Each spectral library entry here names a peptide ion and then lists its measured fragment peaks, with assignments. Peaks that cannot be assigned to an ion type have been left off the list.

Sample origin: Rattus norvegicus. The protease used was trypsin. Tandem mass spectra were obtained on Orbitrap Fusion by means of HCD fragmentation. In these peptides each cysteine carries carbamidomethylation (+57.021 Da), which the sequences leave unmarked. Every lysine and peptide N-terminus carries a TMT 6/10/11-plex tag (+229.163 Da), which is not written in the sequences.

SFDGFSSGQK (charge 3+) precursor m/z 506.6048
120.081	541	immonium F
145.061	34	int(SG)
230.170	361	tag ion
244.157	116	y2-NH3++
252.671	41	y2++
272.668	59	y3-NH3++
317.202	55	b1
359.213	51	y5-H2O++
376.276	713	y1
464.271	107	b2
487.308	139	y2-NH3
504.335	239	y2
544.329	106	y3-NH3
561.356	452	y3
579.298	398	b3
631.362	36	y4-NH3
636.319	999	b4
648.388	249	y4
735.420	117	y5
755.393	282	a5
783.388	381	b5
842.425	43	a6
852.409	155	b6-H2O
870.419	120	b6
Confidence: confident

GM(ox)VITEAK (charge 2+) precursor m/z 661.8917
230.170	516	tag ion
259.196	24	a1
287.191	100	b1
370.229	186	b2-CH4SO
376.276	223	y1
434.226	46	b2
447.313	199	y2
469.297	243	b3-CH4SO
505.300	27	a3
533.296	30	b3
558.345	31	y3-H2O
576.355	149	y3
582.381	177	b4-CH4SO
629.892	999	prec-CH4SO++
646.378	18	b4
677.403	200	y4
683.428	82	b5-CH4SO
790.486	107	y5
812.470	149	b6-CH4SO
883.508	57	b7-CH4SO
889.554	57	y6
972.590	47	y7-CH4SO
Confidence: confident

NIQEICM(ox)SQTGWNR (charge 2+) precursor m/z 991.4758
133.043	43	immonium C(cam)
158.092	81	y1-NH3
159.091	257	immonium W
175.119	245	y1
212.103	40	int(QT-H2O)
216.113	67	int(GW-CO)
230.113	50	int(QT)
230.170	694	tag ion
244.108	91	int(GW)
258.108	62	int(QE)
272.135	151	y2-NH3
274.122	37	int(IC)
289.161	48	y2
316.218	334	a1
344.213	999	b1
371.193	132	int(IQE)
429.302	325	a2
457.297	326	b2
458.214	55	y3-NH3
515.235	57	y4-NH3
532.262	188	y4
557.361	122	a3
585.356	382	b3
616.281	48	y5-NH3
633.309	73	y5
686.402	207	a4
697.369	49	b4-NH3
714.398	677	b4
761.367	119	y6
799.486	100	a5
827.481	228	b5
848.399	151	y7
931.436	79	y8-CH4SO
959.474	103	prec-CH4SO++
987.512	120	b6
1070.550	41	b7-CH4SO
1091.464	114	y9-CH4SO
1204.548	84	b8-NH3
1333.594	72	y11-CH4SO
1461.656	53	y12-CH4SO
Confidence: confident